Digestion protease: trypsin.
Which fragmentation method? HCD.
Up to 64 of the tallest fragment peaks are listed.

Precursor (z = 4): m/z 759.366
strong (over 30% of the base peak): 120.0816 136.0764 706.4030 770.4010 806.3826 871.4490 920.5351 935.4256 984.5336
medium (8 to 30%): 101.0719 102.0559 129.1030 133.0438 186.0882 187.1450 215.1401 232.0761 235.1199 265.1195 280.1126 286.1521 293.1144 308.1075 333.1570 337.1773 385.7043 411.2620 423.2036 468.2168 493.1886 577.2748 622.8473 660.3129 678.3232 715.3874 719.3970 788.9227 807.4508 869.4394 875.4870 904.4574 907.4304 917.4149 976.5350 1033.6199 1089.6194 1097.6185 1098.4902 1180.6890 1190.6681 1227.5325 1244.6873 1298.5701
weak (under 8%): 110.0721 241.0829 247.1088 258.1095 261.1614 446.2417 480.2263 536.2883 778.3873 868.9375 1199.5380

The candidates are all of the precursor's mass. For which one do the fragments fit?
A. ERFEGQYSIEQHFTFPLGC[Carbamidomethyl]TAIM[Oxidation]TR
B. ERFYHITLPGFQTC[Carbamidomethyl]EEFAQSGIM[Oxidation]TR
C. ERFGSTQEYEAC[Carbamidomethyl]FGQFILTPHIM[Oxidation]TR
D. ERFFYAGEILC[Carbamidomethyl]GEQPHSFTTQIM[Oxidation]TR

C = ERFGSTQEYEAC[Carbamidomethyl]FGQFILTPHIM[Oxidation]TR. Counting the matched b and y ions gives 3 for A, 3 for B, 23 for C and 3 for D.

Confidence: confident, 99%
Matched peaks: 101.07 is immonium Q, 102.06 is a1, 110.07 is immonium H, 120.08 is immonium F, 133.04 is immonium C(cam), 136.08 is immonium Y, 186.09 is int GQ, 187.15 is int LT-CO, 215.14 is int LT, 232.08 is int AC[Carbamidomethyl], 235.12 is int PH, 258.11 is int QE, 261.16 is int FI, 265.12 is int EY-CO, 280.11 is int C[Carbamidomethyl]F-CO, 286.15 is b2, 293.11 is int EY, 308.11 is int C[Carbamidomethyl]F, 333.16 is int FGQ, 337.18 is y5++, 385.70 is y6++, 423.20 is y3, 446.24 is int GQFI, 468.22 is b8++, 480.23 is int FGQF, 493.19 is int C[Carbamidomethyl]FGQ, 536.29 is y4, 577.27 is b5, 622.85 is y10++, 660.31 is b6-H2O, 678.32 is b6, 706.40 is y6-CH4SO, 715.39 is y12++, 770.40 is y6, 778.39 is a7, 788.92 is y13++, 806.38 is b7, 807.45 is y7-CH4SO, 868.94 is y14++, 869.44 is y14++ isotope, 871.45 is y7, 904.46 is y15++, 907.43 is a8, 917.41 is b8-H2O, 920.54 is y8-CH4SO, 935.43 is b8, 984.53 is y8, 1033.62 is y9-CH4SO, 1097.62 is y9, 1098.49 is b9, 1180.69 is y10-CH4SO, 1199.54 is a10, 1227.53 is b10, 1244.69 is y10, 1298.57 is b11